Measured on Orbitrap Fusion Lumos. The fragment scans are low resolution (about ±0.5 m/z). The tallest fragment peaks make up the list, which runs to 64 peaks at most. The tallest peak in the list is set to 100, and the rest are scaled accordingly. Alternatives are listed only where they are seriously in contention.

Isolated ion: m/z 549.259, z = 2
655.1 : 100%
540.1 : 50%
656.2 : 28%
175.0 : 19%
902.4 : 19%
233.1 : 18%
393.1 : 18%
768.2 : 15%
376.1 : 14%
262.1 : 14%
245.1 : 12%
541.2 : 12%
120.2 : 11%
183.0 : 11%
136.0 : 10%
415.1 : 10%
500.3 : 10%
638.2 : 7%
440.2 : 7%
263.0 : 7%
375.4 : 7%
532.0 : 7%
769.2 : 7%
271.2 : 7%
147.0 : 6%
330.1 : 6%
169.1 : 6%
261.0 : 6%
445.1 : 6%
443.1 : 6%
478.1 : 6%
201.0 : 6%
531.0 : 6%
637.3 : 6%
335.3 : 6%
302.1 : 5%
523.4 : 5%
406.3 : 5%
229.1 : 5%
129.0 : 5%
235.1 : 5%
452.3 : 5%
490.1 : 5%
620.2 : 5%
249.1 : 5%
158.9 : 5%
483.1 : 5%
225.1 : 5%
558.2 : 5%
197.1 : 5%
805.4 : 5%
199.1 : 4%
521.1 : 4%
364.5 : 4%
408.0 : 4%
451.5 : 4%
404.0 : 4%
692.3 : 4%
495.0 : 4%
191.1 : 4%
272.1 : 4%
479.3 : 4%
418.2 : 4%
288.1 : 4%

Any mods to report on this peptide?
Yes. Modification entry: cyclisation to pyroglutamate on the N-terminus.

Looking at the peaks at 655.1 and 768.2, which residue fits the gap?
The distance between the peaks is 113.1, which fits the residue mass of leucine or isoleucine (L/I), 113.1.

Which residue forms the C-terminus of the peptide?
Arginine, symbol R.

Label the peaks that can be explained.
m/z 175.0: y_1
m/z 262.1: y_2
m/z 393.1: y_3
m/z 655.1: y_5
m/z 768.2: y_6
m/z 183.0: b_2
m/z 330.1: b_3
m/z 443.1: b_4
m/z 558.2: b_5
m/z 245.1: y_2-NH3
m/z 637.3: y_5-H2O
m/z 638.2: y_5-NH3
m/z 302.1: a_3
m/z 120.2: imm F
m/z 656.2: y_5 isotope
m/z 769.2: y_6 isotope

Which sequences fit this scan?
[Gln->pyro-Glu]-QAFIDFMSR - very high

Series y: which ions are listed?
y1, y2, y3, y5 and y6.

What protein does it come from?
Alpha-actinin-1 (Actn1, Q7TPR4), residues 810 to 818 (not unique: other genes encoding it, 1).